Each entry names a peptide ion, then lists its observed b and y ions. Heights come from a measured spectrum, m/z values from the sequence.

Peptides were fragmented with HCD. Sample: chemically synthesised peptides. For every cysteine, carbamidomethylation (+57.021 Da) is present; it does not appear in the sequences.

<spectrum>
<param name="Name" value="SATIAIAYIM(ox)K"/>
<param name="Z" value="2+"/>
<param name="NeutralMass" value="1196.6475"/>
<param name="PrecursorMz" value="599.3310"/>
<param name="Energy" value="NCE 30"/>
<mz>147.11 159.08 260.12 294.15 373.21 407.23 444.25 469.77 570.30 641.33 754.42 825.45 938.54 1039.59</mz>
<i>10 18 40 26 8 14 10 4 27 47 50 100 23 9</i>
<assignment>"y(1)" "b(2)" "b(3)" "y(2)" "b(4)" "y(3)" "b(5)" "y(8)^2" "y(4)" "y(5)" "y(6)" "y(7)" "y(8)" "y(9)"</assignment>
</spectrum>

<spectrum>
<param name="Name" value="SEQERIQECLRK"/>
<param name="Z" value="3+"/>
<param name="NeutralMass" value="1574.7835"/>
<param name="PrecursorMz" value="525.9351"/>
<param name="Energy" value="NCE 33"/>
<mz>147.11 217.08 288.67 303.21 315.65 345.14 416.30 551.81 576.33 616.33 630.28 680.36 705.37 715.35 743.37 744.88 833.43 946.51</mz>
<i>4 28 3 1 3 2 3 10 7 50 4 100 10 2 2 9 3 1</i>
<assignment>"y(1)" "b(2)" "y(4)^2" "y(2)" "b(5)^2" "b(3)" "y(3)" "y(8)^2" "y(4)" "y(9)^2" "b(5)" "y(10)^2" "y(5)" "b(11)^2" "b(6)" "y(11)^2" "y(6)" "y(7)"</assignment>
</spectrum>

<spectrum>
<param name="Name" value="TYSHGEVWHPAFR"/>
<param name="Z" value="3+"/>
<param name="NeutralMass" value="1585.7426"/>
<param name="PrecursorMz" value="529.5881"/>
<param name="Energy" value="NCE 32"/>
<mz>175.12 245.64 265.12 314.17 322.19 352.15 393.22 407.21 456.75 489.21 490.28 546.23 549.24 549.78 618.31 627.34 661.82 675.27 743.35 774.34 813.42 912.48 960.42 1041.53 1098.55</mz>
<i>5 14 9 8 3 1 6 3 2 2 100 1 5 15 17 16 21 6 2 12 10 5 8 3 12</i>
<assignment>"y(1)" "y(4)^2" "b(2)" "y(5)^2" "y(2)" "b(3)" "y(3)" "y(6)^2" "y(7)^2" "b(4)" "y(4)" "b(5)" "b(9)^2" "y(9)^2" "y(10)^2" "y(5)" "y(11)^2" "b(6)" "y(12)^2" "b(7)" "y(6)" "y(7)" "b(8)" "y(8)" "y(9)"</assignment>
</spectrum>

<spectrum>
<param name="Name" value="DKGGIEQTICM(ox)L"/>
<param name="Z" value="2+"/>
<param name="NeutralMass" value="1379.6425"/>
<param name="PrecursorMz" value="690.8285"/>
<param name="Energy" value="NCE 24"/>
<mz>132.10 244.13 279.14 301.15 358.17 415.21 439.17 471.26 471.75 551.76 552.25 600.30 625.28 653.30 728.36 781.36 829.41 910.40 942.49 1102.52 1137.53 1249.56</mz>
<i>2 7 55 2 1 2 100 20 2 12 16 17 27 17 22 11 15 9 56 28 5 3</i>
<assignment>"y(1)" "b(2)" "y(2)" "b(3)" "b(4)" "b(8)^2" "y(3)" "b(5)" "b(9)^2" "b(10)^2" "y(4)" "b(6)" "b(11)^2" "y(5)" "b(7)" "y(6)" "b(8)" "y(7)" "b(9)" "b(10)" "y(10)" "b(11)"</assignment>
</spectrum>

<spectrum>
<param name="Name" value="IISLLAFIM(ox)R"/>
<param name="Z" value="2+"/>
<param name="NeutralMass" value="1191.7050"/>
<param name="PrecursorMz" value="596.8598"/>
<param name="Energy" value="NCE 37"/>
<mz>175.12 227.18 314.21 322.15 427.29 435.24 582.31 653.34 766.43 879.51 966.54 1079.63</mz>
<i>35 92 85 8 12 15 38 81 58 15 100 12</i>
<assignment>"y(1)" "b(2)" "b(3)" "y(2)" "b(4)" "y(3)" "y(4)" "y(5)" "y(6)" "y(7)" "y(8)" "y(9)"</assignment>
</spectrum>

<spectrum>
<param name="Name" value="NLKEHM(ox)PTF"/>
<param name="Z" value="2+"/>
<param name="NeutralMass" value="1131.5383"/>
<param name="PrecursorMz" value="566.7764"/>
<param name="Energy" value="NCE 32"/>
<mz>166.09 228.13 267.13 311.67 356.23 364.19 385.19 433.71 453.21 484.24 485.27 509.75 511.22 622.33 648.28 769.37 777.32 905.42 1018.50</mz>
<i>21 31 30 12 5 100 42 4 22 22 17 15 19 45 11 68 11 55 3</i>
<assignment>"y(1)" "b(2)" "y(2)" "b(5)^2" "b(3)" "y(3)" "b(6)^2" "b(7)^2" "y(7)^2" "b(8)^2" "b(4)" "y(8)^2" "y(4)" "b(5)" "y(5)" "b(6)" "y(6)" "y(7)" "y(8)"</assignment>
</spectrum>

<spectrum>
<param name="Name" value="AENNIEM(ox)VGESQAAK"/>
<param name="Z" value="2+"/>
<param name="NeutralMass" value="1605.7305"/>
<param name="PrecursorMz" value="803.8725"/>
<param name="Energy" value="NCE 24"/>
<mz>147.11 218.15 289.19 315.13 417.25 429.17 504.28 533.25 542.26 633.32 646.81 671.30 690.34 703.83 768.35 789.41 818.33 917.40 936.45 974.42 1065.49 1103.47 1178.57 1190.50 1292.62 1318.56 1389.60 1406.66 1460.63</mz>
<i>8 11 11 8 5 26 20 1 42 8 3 8 77 22 1 27 8 15 31 3 100 5 18 1 8 3 4 3 4</i>
<assignment>"y(1)" "y(2)" "y(3)" "b(3)" "y(4)" "b(4)" "y(5)" "y(10)^2" "b(5)" "y(6)" "y(12)^2" "b(6)" "y(7)" "y(13)^2" "y(14)^2" "y(8)" "b(7)" "b(8)" "y(9)" "b(9)" "y(10)" "b(10)" "y(11)" "b(11)" "y(12)" "b(12)" "b(13)" "y(13)" "b(14)"</assignment>
</spectrum>

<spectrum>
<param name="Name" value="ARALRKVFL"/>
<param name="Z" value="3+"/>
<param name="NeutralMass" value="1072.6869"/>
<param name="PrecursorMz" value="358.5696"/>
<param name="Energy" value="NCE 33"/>
<mz>132.10 228.15 279.17 284.69 299.18 348.74 398.27 412.27 471.80 568.37</mz>
<i>45 6 9 19 6 100 33 10 18 13</i>
<assignment>"y(1)" "b(2)" "y(2)" "b(5)^2" "b(3)" "b(6)^2" "b(7)^2" "b(4)" "b(8)^2" "b(5)"</assignment>
</spectrum>

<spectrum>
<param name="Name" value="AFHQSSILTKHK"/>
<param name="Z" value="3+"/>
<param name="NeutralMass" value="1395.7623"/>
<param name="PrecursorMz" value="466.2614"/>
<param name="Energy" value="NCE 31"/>
<mz>147.11 219.11 257.16 284.17 313.70 329.65 356.17 370.24 412.27 457.28 484.23 513.31 521.31 571.26 589.84 626.40 658.29 739.48 771.38 913.55</mz>
<i>18 10 8 75 19 9 30 3 15 4 21 100 11 18 60 93 53 10 20 9</i>
<assignment>"y(1)" "b(2)" "y(4)^2" "y(2)" "y(5)^2" "b(6)^2" "b(3)" "y(6)^2" "y(3)" "y(8)^2" "b(4)" "y(4)" "y(9)^2" "b(5)" "y(10)^2" "y(5)" "b(6)" "y(6)" "b(7)" "y(8)"</assignment>
</spectrum>

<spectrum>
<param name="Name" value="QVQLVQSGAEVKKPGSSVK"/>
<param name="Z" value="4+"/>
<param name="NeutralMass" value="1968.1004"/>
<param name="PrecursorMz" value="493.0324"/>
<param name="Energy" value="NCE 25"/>
<mz>147.11 228.13 287.66 351.71 356.19 396.23 425.24 465.29 467.93 469.28 500.95 529.81 538.65 565.33 568.35 574.32 575.32 581.33 593.84 637.36 696.40 701.39 750.92 807.46 830.51 929.58</mz>
<i>4 11 2 2 9 4 12 5 14 25 16 4 9 7 12 10 14 6 27 100 1 64 7 2 3 1</i>
<assignment>"y(1)" "b(2)" "y(6)^2" "y(7)^2" "b(3)" "y(12)^3" "y(13)^3" "y(9)^2" "y(14)^3" "b(4)" "y(15)^3" "y(10)^2" "y(16)^3" "y(11)^2" "b(5)" "y(6)" "b(17)^3" "y(17)^3" "y(12)^2" "y(13)^2" "b(6)" "y(14)^2" "y(15)^2" "y(16)^2" "y(8)" "y(9)"</assignment>
</spectrum>

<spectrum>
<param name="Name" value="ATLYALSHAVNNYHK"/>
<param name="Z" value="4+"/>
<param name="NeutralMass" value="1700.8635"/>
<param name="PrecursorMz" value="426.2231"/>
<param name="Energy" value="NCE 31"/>
<mz>147.11 173.09 284.17 394.87 418.55 423.22 447.24 472.91 491.75 519.26 535.26 544.28 561.28 571.30 591.80 627.32 628.33 675.32 708.85 709.86 774.39 845.43 982.49 1069.52</mz>
<i>42 42 34 2 5 4 11 7 49 4 65 7 8 2 49 100 19 23 51 14 25 38 11 10</i>
<assignment>"y(1)" "b(2)" "y(2)" "y(10)^3" "y(11)^3" "y(7)^2" "y(3)" "y(12)^3" "y(8)^2" "b(14)^3" "y(9)^2" "y(14)^3" "y(4)" "b(11)^2" "y(10)^2" "y(11)^2" "b(12)^2" "y(5)" "y(12)^2" "b(13)^2" "y(6)" "y(7)" "y(8)" "y(9)"</assignment>
</spectrum>

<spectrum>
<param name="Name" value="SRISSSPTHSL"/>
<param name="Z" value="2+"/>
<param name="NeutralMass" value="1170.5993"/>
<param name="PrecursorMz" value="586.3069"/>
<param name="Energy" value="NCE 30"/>
<mz>110.07 132.10 219.13 244.14 356.19 477.24 520.76 554.29 618.32 816.42 928.47 953.48</mz>
<i>53 3 10 4 30 74 100 10 20 84 6 9</i>
<assignment>"H immonium" "y(1)" "y(2)" "b(2)" "y(3)" "b(9)^2" "b(10)^2" "y(5)" "b(6)" "b(8)" "y(9)" "b(9)"</assignment>
</spectrum>

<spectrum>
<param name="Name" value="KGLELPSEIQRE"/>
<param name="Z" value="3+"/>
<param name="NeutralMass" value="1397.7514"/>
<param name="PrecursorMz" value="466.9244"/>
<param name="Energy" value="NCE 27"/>
<mz>148.06 216.61 273.16 299.21 304.16 319.70 363.21 428.25 429.72 432.22 486.26 541.33 545.30 626.36 638.39 674.35 725.42 761.38 854.46 858.43 967.55</mz>
<i>9 2 14 3 12 3 2 23 47 71 2 100 67 3 3 31 12 36 30 10 2</i>
<assignment>"y(1)" "y(3)^2" "y(4)^2" "b(3)" "y(2)" "b(6)^2" "b(7)^2" "b(4)" "y(7)^2" "y(3)" "y(8)^2" "b(5)" "y(4)" "b(11)^2" "b(6)" "y(5)" "b(7)" "y(6)" "b(8)" "y(7)" "b(9)"</assignment>
</spectrum>